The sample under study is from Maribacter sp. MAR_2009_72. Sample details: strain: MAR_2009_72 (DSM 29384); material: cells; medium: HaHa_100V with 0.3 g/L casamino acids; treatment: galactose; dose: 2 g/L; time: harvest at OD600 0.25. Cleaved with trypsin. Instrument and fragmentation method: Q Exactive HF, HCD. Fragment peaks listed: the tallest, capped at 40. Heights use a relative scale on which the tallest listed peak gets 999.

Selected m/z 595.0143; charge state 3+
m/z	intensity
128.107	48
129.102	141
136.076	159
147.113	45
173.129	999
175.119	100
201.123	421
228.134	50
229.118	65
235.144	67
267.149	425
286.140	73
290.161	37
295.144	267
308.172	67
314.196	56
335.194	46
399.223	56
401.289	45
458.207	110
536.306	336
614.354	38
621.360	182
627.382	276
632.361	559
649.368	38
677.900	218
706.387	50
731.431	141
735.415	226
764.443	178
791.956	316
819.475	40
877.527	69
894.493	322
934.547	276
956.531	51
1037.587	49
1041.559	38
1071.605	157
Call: TVIDLGIHGLHPELIR
Certainty: 0.99
Other candidates: none
Chemical formula: C81H135N23O22 | Mass error: +3.3 ppm | Share of listed intensity explained: 60% | Cleavages seen: 11 of 15 | Protein: Ribonuclease Y (rny, A0ABY0UJQ2) | Residues: 306-321 | Observed mass: 1782.021 Da | Order not fixed by the main ion series: T1-V2, G6-I7, P12-E13
Explained peaks:
128.107	48	?
129.102	141	?
136.076	159	?
147.113	45	?
173.129	999	a2
175.119	100	y1
201.123	421	b2
228.134	50	?
229.118	65	int ID
235.144	67	?
267.149	425	?
286.140	73	int DLG
290.161	37	?
295.144	267	?
308.172	67	int GIH
314.196	56	y5++
335.194	46	?
399.223	56	int IDLG
401.289	45	y3
458.207	110	?
536.306	336	y9++
614.354	38	?
621.360	182	y11++
627.382	276	y5
632.361	559	?
649.368	38	?
677.900	218	y12++
706.387	50	?
731.431	141	?
735.415	226	y13++
764.443	178	y6
791.956	316	y14++
819.475	40	?
877.527	69	y7
894.493	322	?
934.547	276	y8
956.531	51	?
1037.587	49	?
1041.559	38	?
1071.605	157	y9
Another precursor seems to contribute: FFYVPSLSTK [z=2] - y1 147.113, b2 295.144, y3 335.194, b3 458.207, y6 632.361, y7 731.431, y8 894.493, y9 1041.559